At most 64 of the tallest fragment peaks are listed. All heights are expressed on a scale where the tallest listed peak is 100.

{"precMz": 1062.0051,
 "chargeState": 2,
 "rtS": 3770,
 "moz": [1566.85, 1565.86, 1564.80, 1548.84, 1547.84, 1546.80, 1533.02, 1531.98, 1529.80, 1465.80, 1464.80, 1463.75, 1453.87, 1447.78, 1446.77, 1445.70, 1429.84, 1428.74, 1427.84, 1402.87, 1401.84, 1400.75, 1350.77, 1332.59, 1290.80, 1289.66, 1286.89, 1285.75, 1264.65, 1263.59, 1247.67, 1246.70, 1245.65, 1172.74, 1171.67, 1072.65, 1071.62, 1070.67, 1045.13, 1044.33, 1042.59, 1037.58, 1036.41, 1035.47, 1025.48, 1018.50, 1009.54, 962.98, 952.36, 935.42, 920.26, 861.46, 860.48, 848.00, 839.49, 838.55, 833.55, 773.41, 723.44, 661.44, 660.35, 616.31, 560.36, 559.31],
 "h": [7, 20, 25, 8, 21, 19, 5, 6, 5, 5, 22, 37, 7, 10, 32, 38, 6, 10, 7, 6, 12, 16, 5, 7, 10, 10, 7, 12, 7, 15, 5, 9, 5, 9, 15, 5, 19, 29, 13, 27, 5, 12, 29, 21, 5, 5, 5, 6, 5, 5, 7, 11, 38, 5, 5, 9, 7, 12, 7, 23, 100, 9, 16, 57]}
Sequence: IAEDYMDNTPLSITPADTR, confident
Modified residues: none; Molecular formula: C90H143N23O34S; Theoretical neutral mass: 2121.9888 Da; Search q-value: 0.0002; Protein: UPF0597 protein CD630_32320 (CD630_32320, Q17ZX7); Position in protein: 93-111; Precursor neutral mass: 2121.996 Da; Stretches of unproven order: I1-D4, Y5-M6, P10-L11, P15-R19
Matched peaks:
m/z 559.31: y5
m/z 560.36: y5 iso1
m/z 660.35: y6
m/z 661.44: y6 iso1
m/z 723.44: b6
m/z 773.41: y7
m/z 848.00: y15^2
m/z 860.48: y8
m/z 861.46: y8 iso1
m/z 935.42: b8-NH3
m/z 952.36: b8
m/z 1025.48: a9
m/z 1035.47: b9-H2O
m/z 1036.41: b9-NH3
m/z 1037.58: b9-NH3 iso1
m/z 1070.67: y10
m/z 1071.62: y10 iso1
m/z 1171.67: y11
m/z 1172.74: y11 iso1
m/z 1245.65: b11-H2O
m/z 1263.59: b11
m/z 1264.65: b11 iso1
m/z 1285.75: y12
m/z 1286.89: y12 iso1
m/z 1332.59: b12-H2O
m/z 1350.77: b12
m/z 1400.75: y13
m/z 1401.84: y13 iso1
m/z 1445.70: b13-H2O
m/z 1446.77: b13-H2O iso1
m/z 1463.75: b13
m/z 1464.80: b13 iso1
m/z 1546.80: b14-H2O
m/z 1564.80: b14
m/z 1565.86: b14 iso1

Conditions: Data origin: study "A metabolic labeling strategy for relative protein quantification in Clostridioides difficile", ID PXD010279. Sampled organism(s): Clostridioides difficile 630. The sample: strain: 630Δerm; material: cells; extract: cytosolic protein fraction; medium: brain heart infusion (BHI) complex medium; time: late exponential phase; internal standard: 15N-labelled cells grown on 15N-CDCM. Proteins were proteolysed with trypsin. Fragmentation was carried out by CID, with LTQ Orbitrap Velos as the instrument. Fragment tolerance: 0.5 m/z.